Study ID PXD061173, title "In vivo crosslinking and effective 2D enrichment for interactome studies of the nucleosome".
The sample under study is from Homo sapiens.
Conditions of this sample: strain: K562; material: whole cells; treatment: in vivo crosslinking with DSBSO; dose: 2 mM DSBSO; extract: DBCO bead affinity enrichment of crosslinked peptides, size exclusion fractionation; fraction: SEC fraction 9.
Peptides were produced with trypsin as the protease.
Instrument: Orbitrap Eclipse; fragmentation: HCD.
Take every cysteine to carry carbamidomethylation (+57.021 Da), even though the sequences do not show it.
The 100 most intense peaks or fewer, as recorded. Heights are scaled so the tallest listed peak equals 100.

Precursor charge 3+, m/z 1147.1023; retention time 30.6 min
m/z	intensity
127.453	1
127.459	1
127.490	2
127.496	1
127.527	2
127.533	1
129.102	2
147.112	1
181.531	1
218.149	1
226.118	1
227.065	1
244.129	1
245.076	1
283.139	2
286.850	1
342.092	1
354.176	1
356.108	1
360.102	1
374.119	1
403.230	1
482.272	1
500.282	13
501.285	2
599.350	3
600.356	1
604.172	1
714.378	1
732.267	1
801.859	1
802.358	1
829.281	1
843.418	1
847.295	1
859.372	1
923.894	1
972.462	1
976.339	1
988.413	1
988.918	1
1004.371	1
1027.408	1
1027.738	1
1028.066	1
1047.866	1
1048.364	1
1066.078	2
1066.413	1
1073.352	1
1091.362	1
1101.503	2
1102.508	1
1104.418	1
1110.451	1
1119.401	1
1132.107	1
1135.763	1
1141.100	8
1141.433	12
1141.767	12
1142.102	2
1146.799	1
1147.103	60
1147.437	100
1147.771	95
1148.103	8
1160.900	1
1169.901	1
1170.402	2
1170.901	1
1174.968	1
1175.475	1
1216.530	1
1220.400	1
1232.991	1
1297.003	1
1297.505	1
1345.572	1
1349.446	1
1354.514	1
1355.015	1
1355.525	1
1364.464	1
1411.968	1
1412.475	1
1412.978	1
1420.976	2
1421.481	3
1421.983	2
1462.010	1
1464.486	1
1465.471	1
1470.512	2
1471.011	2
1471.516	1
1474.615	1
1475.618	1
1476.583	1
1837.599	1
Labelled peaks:
129.102: y1-H2O+
147.112: y1+
218.149: y2+
227.065: b2-H2O+
244.129: internal DK
245.076: b2+
283.139: internal PGQ
342.092: b3-H2O+
354.176: internal PGQA
356.108: internal EDE-H2O
360.102: b3+
374.119: internal EDE
403.230: y4+
500.282: y5+
501.285: y5+ 13C
599.350: y6+
600.356: y6+ 13C
604.172: b5+
714.378: y7+
732.267: b6+
801.859: y14++
802.358: y14++ 13C
829.281: b7-H2O+
843.418: y8+
847.295: b7+
859.372: y15++
923.894: y16++
972.462: y9+
976.339: b8+
988.413: y17++
988.918: y17++ 13C
1027.408: y26+++
1027.738: y26+++ 13C
1028.066: y26+++ 13C2
1047.866: b17++
1048.364: b17++ 13C
1073.352: b9-H2O+
1091.362: b9+
1101.503: y10+
1102.508: y10+ 13C
1110.451: y19++
1141.100: p-H2O+++
1141.433: p-H2O+++ 13C
1141.767: p-H2O+++ 13C2
1142.102: p-H2O+++ 13C3
1147.103: p+++
1147.437: p+++ 13C
1147.771: p+++ 13C2
1148.103: p+++ 13C3
1160.900: b19-H2O++
1169.901: b19++
1170.402: b19++ 13C
1170.901: b19++ 13C2
1174.968: y20++
1175.475: y20++ 13C
1216.530: y11+
1220.400: b10+
1297.003: y22++
1297.505: y22++ 13C
1345.572: y12+
1349.446: b11+
1354.514: y23++
1355.015: y23++ 13C
1355.525: y23++ 13C2
1411.968: b23-H2O++
1412.475: b23-H2O++ 13C
1412.978: b23-H2O++ 13C2
1420.976: b23++
1421.481: b23++ 13C
1421.983: b23++ 13C2
1462.010: b24-NH3++
1464.486: b12+
1470.512: b24++
1471.011: b24++ 13C
1471.516: b24++ 13C2
1474.615: y13+
1475.618: y13+ 13C
1837.599: b15+
Match: EDDEDKDEDEEDEEDKEEDEEEDVPGQAK
Conf.: confident
Modifications: none; Chemical formula: C134H199N33O73; Calculated mass: 3438.2874 Da; Precursor error: -0.7 ppm; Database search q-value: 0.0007; Protein's organism: Homo sapiens; Observed mass: 3438.285 Da